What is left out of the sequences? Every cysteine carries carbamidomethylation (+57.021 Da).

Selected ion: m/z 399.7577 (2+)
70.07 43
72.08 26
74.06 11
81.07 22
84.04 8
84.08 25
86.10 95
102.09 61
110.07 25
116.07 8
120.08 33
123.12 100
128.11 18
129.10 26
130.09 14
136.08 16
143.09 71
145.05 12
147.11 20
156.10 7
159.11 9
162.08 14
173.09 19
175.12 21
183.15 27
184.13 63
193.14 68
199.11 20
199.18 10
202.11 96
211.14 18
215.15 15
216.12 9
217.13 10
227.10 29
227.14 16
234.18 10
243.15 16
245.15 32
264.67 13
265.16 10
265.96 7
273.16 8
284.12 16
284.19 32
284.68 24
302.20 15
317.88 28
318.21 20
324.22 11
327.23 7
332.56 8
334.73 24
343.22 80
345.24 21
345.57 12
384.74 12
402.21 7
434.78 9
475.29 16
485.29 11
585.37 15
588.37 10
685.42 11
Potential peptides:
1. LPITLNK | tentative
Observed mass: 797.501 Da
Matched peaks: {"86.10": "imm L/I", "343.22": "y6++", "70.07": "imm P", "183.15": "a2+", "129.10": "y1-H2O+", "84.08": "imm K-NH3", "147.11": "y1+", "211.14": "b2+", "475.29": "y4+", "130.09": "y1-NH3+", "685.42": "y6+", "74.06": "imm T", "588.37": "y5+"}

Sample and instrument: The sample is from Mus musculus. Sample conditions: strain: C57BL/6; material: jejunum enterocytes. Digestion was done with trypsin. Fragmentation: HCD.